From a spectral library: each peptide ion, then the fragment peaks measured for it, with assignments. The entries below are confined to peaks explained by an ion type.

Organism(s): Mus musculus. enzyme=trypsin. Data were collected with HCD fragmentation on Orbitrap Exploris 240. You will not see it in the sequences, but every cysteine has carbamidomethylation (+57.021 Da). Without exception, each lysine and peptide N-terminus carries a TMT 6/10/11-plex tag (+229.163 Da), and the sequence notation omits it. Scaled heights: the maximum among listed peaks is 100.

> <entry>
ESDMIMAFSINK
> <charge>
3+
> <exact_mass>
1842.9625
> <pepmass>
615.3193
mass | Rel. Int. | assignment
120.079 | 50 | imm(F)
173.126 | 9 | internal-SI-CO
175.087 | 3 | internal-MA-CO
191.115 | 4 | internal-AF-CO
201.120 | 2 | internal-SI
203.082 | 3 | internal-MA
207.110 | 3 | internal-FS-CO
217.094 | 3 | internal-FS-H2O
219.109 | 2 | internal-AF
230.166 | 24 | tag ion
235.104 | 3 | internal-FS
288.130 | 4 | internal-AFS-H2O
306.140 | 2 | internal-AFS
331.212 | 1 | a1
359.207 | 4 | b1
376.270 | 19 | y1
446.238 | 1 | b2
472.301 | 1 | y2-H2O
473.285 | 7 | y2-NH3
490.311 | 64 | y2
561.263 | 66 | b3
586.366 | 1 | y3-NH3
603.393 | 21 | y3
664.307 | 6 | a4
672.413 | 2 | y4-H2O
673.394 | 2 | y4-NH3
690.423 | 30 | y4
692.300 | 100 | b4
777.388 | 17 | a5
805.382 | 88 | b5
837.489 | 11 | y5
908.429 | 3 | a6
908.525 | 5 | y6
936.421 | 28 | b6
979.464 | 2 | a7
1007.456 | 15 | b7
1039.566 | 1 | y7
1154.524 | 1 | b8
1223.541 | 3 | b9-H2O
Match confidence: high, 99%

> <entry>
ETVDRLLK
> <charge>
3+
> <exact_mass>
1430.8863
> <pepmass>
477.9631
mass | Rel. Int. | assignment
112.085 | 15 | imm(R-NH3)
230.167 | 80 | tag ion
331.212 | 13 | a1
359.207 | 26 | b1
371.257 | 12 | y4-NH3^2+
376.270 | 100 | y1
379.770 | 76 | y4^2+
415.726 | 36 | b5^2+
432.260 | 6 | a2
442.244 | 7 | b2-H2O
460.253 | 49 | b2
472.267 | 6 | b6^2+
486.817 | 7 | y6^2+
489.352 | 94 | y2
528.807 | 11 | b7^2+
531.326 | 8 | a3
537.340 | 28 | y7^2+
559.320 | 35 | b3
602.435 | 58 | y3
674.344 | 82 | b4
741.504 | 7 | y4-NH3
813.416 | 52 | b5-NH3
856.531 | 14 | y5-NH3
926.498 | 17 | b6-NH3
Match confidence: high, 99%